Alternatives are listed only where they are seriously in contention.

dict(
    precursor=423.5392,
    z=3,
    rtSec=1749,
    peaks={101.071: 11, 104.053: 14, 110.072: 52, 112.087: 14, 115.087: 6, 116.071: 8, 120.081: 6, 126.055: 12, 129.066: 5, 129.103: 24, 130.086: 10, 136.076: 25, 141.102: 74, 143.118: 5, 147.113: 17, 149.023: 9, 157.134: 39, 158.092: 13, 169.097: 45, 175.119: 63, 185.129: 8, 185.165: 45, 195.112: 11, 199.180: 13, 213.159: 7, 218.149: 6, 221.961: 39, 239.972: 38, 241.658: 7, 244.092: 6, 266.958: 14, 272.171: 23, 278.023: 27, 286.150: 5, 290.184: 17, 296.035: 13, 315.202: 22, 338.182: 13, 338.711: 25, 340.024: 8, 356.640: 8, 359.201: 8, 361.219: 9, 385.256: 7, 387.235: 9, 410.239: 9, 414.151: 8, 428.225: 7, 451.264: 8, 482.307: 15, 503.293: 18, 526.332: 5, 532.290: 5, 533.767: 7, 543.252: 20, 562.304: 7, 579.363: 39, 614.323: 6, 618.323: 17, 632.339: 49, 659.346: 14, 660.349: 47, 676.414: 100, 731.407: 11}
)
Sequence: RDVGDM[+15.9949]QLYR
Assignment confidence: strong, 90%
Lower-ranked matches: -
Molecular formula: C52H85N17O18S | Explained intensity: 15% | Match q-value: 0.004 | Residues the ladder does not order: R1-G4, M6-Q7
Ion assignments: immonium Q at 101.07; immonium M at 104.05; immonium R-NH3 at 112.09; immonium Y at 136.08; y1-NH3 at 158.09; y1 at 175.12; y2 at 338.18; b4 at 428.23; y3 at 451.26; b5 at 543.25

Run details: Protease used: trypsin. Fragmentation by HCD; spectra measured on Q Exactive HF.